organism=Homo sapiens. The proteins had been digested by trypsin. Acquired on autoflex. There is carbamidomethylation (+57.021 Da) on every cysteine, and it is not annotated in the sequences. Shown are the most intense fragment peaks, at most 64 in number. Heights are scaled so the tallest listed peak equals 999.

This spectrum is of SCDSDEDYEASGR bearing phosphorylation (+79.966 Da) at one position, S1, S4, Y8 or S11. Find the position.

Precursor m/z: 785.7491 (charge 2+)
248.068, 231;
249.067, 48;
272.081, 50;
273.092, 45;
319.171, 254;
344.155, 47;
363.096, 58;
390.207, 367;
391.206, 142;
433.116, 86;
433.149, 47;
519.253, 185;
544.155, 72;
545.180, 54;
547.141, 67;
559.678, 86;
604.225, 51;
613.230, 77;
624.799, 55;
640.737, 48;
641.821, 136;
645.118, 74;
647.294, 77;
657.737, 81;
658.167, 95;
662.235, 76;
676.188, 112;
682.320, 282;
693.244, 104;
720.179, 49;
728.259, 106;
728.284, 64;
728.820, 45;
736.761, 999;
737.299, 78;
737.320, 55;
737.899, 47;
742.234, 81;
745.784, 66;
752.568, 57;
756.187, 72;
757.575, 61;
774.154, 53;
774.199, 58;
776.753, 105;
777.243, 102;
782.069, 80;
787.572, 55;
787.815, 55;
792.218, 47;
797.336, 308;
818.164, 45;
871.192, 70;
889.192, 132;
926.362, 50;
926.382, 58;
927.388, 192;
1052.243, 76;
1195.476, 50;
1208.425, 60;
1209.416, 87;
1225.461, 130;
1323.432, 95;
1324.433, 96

For b2 at 248.068, y12²⁺ at 742.234 and y11 at 1323.432, S4 gives a match and placement on S1 gives none. For y6 at 682.320, y7 at 797.336 and b7 at 889.192, S4 gives a match and placement on Y8 gives none. It is S4, and not S11, that fits y4 at 390.207, y6 at 682.320 and y7 at 797.336. site: S4 | peptide: SCDS[+79.9663]DEDYEASGR.

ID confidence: 99%
Annotated peaks: 248.068 [b2]; 319.171 [y3]; 363.096 [b3]; 390.207 [y4]; 519.253 [y5]; 547.141 [b5-H3PO4]; 613.230 [y11-H3PO4²⁺]; 645.118 [b5]; 662.235 [y11²⁺]; 676.188 [b6-H3PO4]; 682.320 [y6]; 693.244 [y12-H3PO4²⁺]; 736.761 [precursor-H3PO4²⁺]; 742.234 [y12²⁺]; 774.154 [b6]; 776.753 [precursor-H2O²⁺]; 777.243 [precursor-NH3²⁺]; 797.336 [y7]; 871.192 [b7-H2O]; 889.192 [b7]; 926.382 [y8]; 1052.243 [b8]; 1208.425 [y10]; 1225.461 [y11-H3PO4]; 1323.432 [y11]; 1324.433 [y11 13C]